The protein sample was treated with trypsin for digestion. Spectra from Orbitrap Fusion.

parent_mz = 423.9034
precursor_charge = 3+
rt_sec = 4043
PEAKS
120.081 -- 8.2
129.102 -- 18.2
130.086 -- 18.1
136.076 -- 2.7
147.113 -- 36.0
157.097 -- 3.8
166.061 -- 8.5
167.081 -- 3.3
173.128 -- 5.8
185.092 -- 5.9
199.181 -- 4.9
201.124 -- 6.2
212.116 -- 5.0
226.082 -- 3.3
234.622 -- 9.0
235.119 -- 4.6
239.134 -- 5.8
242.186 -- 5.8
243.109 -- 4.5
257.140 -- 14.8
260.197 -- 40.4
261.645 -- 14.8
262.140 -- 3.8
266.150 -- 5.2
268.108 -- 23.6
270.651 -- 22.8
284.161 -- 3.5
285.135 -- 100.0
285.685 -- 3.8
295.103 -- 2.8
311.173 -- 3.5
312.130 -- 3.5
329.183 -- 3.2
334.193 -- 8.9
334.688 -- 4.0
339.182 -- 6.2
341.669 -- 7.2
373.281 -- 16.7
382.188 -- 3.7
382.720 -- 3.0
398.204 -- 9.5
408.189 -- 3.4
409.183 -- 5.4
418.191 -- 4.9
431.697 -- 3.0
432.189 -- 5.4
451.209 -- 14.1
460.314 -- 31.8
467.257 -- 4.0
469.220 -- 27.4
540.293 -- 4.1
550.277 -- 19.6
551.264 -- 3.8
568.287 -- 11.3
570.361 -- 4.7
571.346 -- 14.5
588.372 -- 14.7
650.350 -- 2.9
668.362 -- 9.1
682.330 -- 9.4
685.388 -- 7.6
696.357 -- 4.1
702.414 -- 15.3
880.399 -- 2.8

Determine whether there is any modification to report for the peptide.
Modifications to report: none.

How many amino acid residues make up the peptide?
Residue count: 11.

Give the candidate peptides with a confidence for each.
* FHPSVNQSILK (0.99)

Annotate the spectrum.
285.135	b(2)
260.197	y(2)
147.113	y(1)
460.314	y(4)
469.220	b(4)
550.277	b(5)-H2O
129.102	y(1)-H2O
130.086	y(1)-NH3
373.281	y(3)
702.414	y(6)
257.140	a(2)
588.372	y(5)
571.346	y(5)-NH3
451.209	b(4)-H2O
568.287	b(5)
398.204	internal-PSVN
682.330	b(6)
120.081	immonium F
685.388	y(6)-NH3
341.669	b(6)++
201.124	internal-SI
185.092	internal-PS
242.186	y(2)-H2O
173.128	internal-SI-CO
266.150	internal-PSV-H2O
570.361	y(5)-H2O
235.119	internal-HP
243.109	internal-NQ
540.293	a(5)
285.685	y(5)-H2O++
157.097	internal-PS-CO
382.188	b(3)
284.161	internal-PSV
311.173	internal-QSI-H2O
167.081	internal-PS-H2O
329.183	internal-QSI
880.399	b(8)-NH3